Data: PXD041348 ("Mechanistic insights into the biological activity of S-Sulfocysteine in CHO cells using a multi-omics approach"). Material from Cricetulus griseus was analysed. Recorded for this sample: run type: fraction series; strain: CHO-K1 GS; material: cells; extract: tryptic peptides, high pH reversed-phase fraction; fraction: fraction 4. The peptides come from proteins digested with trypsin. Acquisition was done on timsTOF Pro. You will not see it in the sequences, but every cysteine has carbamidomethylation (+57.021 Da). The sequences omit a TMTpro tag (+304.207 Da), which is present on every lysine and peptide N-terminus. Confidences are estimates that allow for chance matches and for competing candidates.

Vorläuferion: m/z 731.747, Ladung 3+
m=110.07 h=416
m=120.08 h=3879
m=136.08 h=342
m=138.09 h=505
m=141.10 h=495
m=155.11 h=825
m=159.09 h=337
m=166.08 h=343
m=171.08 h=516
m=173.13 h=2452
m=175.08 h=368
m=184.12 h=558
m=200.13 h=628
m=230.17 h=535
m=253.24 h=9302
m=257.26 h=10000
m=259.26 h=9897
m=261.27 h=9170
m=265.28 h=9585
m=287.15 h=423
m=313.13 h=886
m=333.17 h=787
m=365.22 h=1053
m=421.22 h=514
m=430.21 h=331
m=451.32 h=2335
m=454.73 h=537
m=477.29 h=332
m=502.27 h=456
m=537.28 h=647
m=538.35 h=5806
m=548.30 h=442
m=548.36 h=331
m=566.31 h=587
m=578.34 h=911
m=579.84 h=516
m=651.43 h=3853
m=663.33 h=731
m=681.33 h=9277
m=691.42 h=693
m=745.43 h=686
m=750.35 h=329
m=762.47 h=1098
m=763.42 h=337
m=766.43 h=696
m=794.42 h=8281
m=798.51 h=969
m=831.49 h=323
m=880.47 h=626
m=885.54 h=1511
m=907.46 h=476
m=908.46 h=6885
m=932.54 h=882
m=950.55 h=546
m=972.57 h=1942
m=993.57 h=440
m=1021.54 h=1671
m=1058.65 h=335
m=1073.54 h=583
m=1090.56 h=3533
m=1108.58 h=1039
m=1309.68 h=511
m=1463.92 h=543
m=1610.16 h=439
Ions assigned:
451.32  y1
538.35  y2
651.43  y3
798.51  y4
885.54  y5
972.57  y6
566.31  b3
681.33  b4
794.42  b5
908.46  b6
1021.54  b7
1108.58  b8
578.34  y8-17^2
548.30  b3-18
663.33  b4-18
1090.56  b8-18
766.43  a5
880.47  a6
120.08  immonium F
Interpretation: SSSDLNLSISSFLSK [0.99]
Modified residues: only the fixed ones; Matched intensity: 44%; Backbone bonds with an ion: 12 of 14; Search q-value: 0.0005; Residues the ladder does not order: S1-S3